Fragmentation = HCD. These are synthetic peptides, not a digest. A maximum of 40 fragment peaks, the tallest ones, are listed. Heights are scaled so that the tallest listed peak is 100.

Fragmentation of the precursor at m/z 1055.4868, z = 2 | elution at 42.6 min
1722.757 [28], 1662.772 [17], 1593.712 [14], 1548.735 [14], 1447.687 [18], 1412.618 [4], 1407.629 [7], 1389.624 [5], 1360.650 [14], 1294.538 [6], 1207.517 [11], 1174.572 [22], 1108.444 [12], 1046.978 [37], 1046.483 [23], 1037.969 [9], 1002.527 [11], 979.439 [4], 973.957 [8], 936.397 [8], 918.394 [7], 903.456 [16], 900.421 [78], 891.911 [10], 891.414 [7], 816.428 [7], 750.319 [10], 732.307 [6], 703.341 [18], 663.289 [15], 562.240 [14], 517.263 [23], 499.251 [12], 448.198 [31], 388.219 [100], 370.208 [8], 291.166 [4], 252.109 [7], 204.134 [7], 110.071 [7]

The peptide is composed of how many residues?
18 amino acid residues.

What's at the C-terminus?
The residue is lysine (K).

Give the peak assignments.
y2: 204.134
y3: 291.166
y4: 388.219
y5: 517.263
y6: 703.341
y7: 816.428
y8: 903.456
y9: 1002.527
y11: 1174.572
y12: 1360.650
y13: 1447.687
y14: 1548.735
y15: 1662.772
y16^2: 900.421
y17^2: 973.957
b3: 448.198
b4: 562.240
b5: 663.289
b6: 750.319
b7: 936.397
b9: 1108.444
b10: 1207.517
b11: 1294.538
b12: 1407.629
b13: 1593.712
b14: 1722.757
y4-18: 370.208
y5-18: 499.251
y16-18^2: 891.414
y16-17^2: 891.911
b6-18: 732.307
b7-18: 918.394
b12-18: 1389.624
parent-18^2: 1046.483
parent-17^2: 1046.978
internal HN: 252.109
immonium H: 110.071

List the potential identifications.
YFHNTSWGDVSLWEPSGK [high, 99%]

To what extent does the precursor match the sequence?
The calculated m/z is 1055.4869, so the error is -0.1 ppm.

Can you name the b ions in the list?
b3, b4, b5, b6, b7, b9, b10, b11, b12, b13 and b14.

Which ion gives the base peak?
Assignment for m/z 388.219: y4, i.e. the last 4 residues (PSGK), charge 1+.

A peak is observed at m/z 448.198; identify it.
Ion: b3. m/z: 448.198. Corresponds to the first 3 residues (YFH), charge 1+.